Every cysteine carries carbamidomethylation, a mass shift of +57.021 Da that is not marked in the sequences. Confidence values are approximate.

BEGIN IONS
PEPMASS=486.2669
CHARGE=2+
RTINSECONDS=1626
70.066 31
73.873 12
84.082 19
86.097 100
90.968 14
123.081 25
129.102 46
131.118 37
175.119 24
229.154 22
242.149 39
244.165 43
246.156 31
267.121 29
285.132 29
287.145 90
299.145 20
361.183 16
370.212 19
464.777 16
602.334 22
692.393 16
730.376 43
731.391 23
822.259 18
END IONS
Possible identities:
  LQQIQDAR - 0.98
Modified residues: none; Elemental formula: C40H70N14O14; Cleavages seen: 5 of 7; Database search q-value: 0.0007; Residues whose order the peaks leave open: L1-Q2, I4-Q5
Fragment ions:
imm. L/I 86.097
y1 175.119
b2 242.149
y2 246.156
y3 361.183
b3 370.212
y5 602.334
y6 730.376

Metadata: The biological material was derived from Mus musculus. Enzyme used for proteolysis: trypsin. The experiment used Q Exactive as its mass spectrometer.